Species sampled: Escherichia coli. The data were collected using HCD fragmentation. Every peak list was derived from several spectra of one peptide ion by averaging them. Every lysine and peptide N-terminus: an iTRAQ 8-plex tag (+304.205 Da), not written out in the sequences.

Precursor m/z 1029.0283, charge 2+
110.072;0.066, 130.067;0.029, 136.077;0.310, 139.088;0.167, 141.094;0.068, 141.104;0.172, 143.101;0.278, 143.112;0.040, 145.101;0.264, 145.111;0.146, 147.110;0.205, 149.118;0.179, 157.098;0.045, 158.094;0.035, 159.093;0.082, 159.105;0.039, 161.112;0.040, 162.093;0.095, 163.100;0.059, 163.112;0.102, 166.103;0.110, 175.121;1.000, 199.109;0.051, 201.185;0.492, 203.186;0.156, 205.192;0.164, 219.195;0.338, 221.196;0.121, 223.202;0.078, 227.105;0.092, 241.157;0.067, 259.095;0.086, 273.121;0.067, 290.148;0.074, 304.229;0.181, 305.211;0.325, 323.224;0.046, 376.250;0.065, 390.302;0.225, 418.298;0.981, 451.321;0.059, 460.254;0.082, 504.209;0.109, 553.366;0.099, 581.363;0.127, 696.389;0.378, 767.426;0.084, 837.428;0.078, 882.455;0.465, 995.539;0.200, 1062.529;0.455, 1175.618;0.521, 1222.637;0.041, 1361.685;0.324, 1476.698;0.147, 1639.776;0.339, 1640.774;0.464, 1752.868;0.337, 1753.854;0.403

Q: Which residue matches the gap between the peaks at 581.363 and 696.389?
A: Observed 115.026, residue mass 115.027, matched to aspartate (D).

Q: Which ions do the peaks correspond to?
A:
ion	m/z
y1 +R	175.121
y2 +D	290.148
y4 +AV	460.254
y9	1062.529
y10 +L	1175.618
y12 +AD	1361.685
y13 +D	1476.698
y14 +Y	1639.776
b1 +L	418.298
b2 +Y	581.363
b3 +D	696.389
b4 +A	767.426
b5 +D	882.455
b6 +L	995.539
y1-NH3	158.094
y2-NH3	273.121
a1	390.302
a2	553.366
internal-PE-CO	199.109
internal-PE	227.105
internal-PEYN	504.209
imm(Y)	136.077
cleaved tag	305.211
y14 isotope	1640.774

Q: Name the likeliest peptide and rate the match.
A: LYDADLPEYNVAVDR
Certainty: very high, 99%
Alternatives: none

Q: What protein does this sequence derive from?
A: Ribosomal RNA large subunit methyltransferase K/L (rlmL, P75864), residues 420 to 434.